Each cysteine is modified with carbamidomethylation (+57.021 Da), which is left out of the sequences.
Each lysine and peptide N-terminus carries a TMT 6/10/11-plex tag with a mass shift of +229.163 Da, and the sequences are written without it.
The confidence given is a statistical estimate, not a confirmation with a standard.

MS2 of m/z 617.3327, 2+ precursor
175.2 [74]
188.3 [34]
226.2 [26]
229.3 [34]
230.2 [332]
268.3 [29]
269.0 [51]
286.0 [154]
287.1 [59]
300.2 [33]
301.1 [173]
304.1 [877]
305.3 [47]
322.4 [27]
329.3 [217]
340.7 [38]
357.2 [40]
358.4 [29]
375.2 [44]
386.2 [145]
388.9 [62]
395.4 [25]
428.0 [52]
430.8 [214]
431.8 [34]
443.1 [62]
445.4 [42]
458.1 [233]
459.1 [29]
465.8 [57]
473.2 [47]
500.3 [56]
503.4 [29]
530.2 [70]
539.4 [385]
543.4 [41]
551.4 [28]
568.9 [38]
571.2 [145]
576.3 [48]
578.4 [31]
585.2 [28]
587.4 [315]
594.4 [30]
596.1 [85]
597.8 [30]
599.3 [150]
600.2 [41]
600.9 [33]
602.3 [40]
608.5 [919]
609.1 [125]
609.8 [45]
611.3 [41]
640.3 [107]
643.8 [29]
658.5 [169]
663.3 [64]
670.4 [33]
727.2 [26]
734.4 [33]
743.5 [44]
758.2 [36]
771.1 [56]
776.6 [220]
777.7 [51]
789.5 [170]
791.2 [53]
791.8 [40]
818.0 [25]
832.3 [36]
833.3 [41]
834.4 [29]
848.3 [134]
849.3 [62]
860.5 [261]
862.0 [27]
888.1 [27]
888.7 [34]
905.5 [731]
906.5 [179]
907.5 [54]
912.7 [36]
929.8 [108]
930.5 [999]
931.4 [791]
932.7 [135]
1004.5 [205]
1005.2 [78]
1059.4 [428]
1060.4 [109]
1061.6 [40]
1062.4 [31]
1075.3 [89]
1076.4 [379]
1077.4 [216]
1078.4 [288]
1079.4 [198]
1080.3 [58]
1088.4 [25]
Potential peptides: {"VGGGASMAAQR": "99%"}
Elemental formula: C47[13C]4H89N16[15N]O16S
Explained intensity: 25%
Bond coverage: 7 of 10
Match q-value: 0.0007
Protein's organism: Mus musculus
Observed mass: 1232.651 Da
Residues the ladder does not order: A5-S6, A9-Q10
Fragment annotation: [(175.2, "y1"), (445.4, "y4"), (576.3, "y5"), (734.4, "y7"), (905.5, "y10"), (329.3, "b1"), (386.2, "b2"), (500.3, "b4"), (658.5, "b6"), (789.5, "b7"), (860.5, "b8"), (357.2, "y3-17"), (640.3, "b6-18"), (543.4, "a5"), (608.5, "prec-18^2+"), (906.5, "y10 M+1")]

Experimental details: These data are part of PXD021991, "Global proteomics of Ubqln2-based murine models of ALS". The study's record names Homo sapiens and Mus musculus. Proteolysis: trypsin. Peptides were fragmented with CID. Fragment masses are of low resolution, good to about 0.5 m/z.